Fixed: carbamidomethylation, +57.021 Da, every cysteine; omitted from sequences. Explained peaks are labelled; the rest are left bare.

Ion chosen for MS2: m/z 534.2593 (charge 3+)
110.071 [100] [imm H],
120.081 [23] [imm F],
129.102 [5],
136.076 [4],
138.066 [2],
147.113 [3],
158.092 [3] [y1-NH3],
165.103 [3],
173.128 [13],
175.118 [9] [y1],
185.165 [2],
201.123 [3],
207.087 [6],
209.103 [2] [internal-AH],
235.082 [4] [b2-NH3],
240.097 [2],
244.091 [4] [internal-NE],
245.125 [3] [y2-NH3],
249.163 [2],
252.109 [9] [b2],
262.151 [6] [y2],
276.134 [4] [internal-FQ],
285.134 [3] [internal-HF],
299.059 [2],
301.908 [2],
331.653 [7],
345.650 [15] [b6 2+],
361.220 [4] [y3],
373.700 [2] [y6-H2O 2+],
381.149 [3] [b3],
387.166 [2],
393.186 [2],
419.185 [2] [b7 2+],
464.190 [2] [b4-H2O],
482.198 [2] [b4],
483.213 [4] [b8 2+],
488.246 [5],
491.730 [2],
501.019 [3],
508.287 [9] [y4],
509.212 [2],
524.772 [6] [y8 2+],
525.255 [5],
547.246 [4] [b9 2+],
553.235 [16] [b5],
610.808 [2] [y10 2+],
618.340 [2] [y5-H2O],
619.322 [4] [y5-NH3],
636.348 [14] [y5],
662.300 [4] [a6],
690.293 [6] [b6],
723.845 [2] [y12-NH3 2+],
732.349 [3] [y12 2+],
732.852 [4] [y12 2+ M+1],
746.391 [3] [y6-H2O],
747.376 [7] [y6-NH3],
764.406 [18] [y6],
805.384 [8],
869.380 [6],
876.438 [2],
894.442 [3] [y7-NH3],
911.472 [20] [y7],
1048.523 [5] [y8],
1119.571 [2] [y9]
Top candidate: HNETAHFQQFVSR (prob. 99%)
PTMs: none
Elemental formula: C70H101N23O21
Theoretical neutral mass: 1599.7542 Da
Precursor error: +1.1 ppm
Bonds covered: 12 of 12
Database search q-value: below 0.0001
Neutral mass: 1599.756 Da

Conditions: The protease used was trypsin. Spectra were recorded on Q Exactive using HCD fragmentation.